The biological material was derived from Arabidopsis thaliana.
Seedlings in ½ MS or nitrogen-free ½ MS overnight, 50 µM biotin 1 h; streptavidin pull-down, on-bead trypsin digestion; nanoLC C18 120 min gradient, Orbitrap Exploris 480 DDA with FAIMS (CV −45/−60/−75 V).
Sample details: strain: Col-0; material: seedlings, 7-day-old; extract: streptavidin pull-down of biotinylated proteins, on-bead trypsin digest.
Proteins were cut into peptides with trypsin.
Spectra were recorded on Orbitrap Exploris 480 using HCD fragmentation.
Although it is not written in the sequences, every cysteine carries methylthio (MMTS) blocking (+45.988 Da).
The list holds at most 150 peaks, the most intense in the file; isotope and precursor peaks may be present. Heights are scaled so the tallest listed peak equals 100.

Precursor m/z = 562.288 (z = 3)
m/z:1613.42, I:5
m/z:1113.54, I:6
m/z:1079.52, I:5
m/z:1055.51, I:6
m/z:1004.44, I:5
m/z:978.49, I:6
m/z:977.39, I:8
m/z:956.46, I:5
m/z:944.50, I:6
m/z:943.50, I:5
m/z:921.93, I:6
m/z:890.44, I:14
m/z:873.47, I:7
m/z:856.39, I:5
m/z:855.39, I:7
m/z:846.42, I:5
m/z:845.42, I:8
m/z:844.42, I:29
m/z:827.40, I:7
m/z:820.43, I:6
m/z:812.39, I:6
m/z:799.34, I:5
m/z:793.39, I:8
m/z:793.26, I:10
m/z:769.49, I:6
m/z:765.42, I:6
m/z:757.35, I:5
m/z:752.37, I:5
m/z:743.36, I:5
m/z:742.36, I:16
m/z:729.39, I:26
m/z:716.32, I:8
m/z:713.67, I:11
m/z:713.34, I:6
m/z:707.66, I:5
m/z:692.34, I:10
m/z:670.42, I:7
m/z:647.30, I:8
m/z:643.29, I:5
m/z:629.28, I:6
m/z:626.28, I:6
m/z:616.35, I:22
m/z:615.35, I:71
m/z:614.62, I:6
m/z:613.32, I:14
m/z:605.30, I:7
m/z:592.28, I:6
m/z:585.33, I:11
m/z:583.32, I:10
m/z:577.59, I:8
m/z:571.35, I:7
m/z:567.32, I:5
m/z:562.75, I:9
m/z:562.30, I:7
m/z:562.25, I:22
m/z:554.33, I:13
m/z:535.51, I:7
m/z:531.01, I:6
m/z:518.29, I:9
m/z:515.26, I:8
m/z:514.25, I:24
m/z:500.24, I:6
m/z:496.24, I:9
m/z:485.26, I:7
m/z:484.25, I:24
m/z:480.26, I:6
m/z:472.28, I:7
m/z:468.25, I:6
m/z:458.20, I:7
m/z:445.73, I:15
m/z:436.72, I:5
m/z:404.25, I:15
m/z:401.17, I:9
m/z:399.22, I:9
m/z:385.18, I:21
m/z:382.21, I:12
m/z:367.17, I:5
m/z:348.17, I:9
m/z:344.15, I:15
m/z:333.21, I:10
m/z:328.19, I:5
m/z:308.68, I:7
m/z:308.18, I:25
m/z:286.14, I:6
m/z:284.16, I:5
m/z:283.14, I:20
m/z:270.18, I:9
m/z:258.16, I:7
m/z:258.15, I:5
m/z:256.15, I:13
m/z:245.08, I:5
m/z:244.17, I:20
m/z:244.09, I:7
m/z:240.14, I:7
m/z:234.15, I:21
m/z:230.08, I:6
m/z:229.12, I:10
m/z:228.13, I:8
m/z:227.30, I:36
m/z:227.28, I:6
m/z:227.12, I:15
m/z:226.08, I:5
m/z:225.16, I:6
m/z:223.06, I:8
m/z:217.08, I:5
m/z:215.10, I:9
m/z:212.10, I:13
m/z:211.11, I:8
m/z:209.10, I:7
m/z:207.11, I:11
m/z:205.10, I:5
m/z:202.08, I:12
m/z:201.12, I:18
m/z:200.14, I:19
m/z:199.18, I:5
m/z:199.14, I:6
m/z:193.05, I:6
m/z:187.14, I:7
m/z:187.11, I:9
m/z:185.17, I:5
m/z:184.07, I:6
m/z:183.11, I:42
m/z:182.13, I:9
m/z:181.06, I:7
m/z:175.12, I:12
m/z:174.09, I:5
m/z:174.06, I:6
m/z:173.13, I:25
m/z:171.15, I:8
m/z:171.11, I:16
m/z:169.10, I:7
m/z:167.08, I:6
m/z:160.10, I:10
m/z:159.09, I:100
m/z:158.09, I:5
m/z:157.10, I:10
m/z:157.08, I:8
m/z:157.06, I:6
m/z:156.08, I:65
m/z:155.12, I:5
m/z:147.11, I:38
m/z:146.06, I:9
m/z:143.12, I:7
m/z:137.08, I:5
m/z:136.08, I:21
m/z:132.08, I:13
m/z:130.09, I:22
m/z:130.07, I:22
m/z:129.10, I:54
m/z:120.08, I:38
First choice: LGVEDVEVDNPNAVSK [0.90]
Mods: none
Cleavages seen: 14 of 15
Stretches of unproven order: L1-G2
Fragment matches: y6 = 615.35; y1-H2O = 129.10; y1 = 147.11; y8 = 844.42; y7 = 729.39; y6^2 = 308.18; b5 = 514.25; y1-NH3 = 130.09; y6+i = 616.35; y2 = 234.15; int(PNA) = 283.14; b7 = 742.36; b2 = 171.11; int(VED) = 344.15; y4 = 404.25; b6 = 613.32; int(PNAV) = 382.21; a6 = 585.33; y3 = 333.21; b3 = 270.18; b5-H2O = 496.24; b4 = 399.22; y5 = 518.29; int(GVED) = 401.17; b5+i = 515.26; a2 = 143.12; int(AVS-H2O) = 240.14; y6^2+i = 308.68; y8-NH3 = 827.40; int(GVE) = 286.14; y10-NH3 = 1055.51; y9+i = 944.50; int(AVS) = 258.15; y9 = 943.50; b9 = 956.46; b7+i = 743.36; int(VEV) = 328.19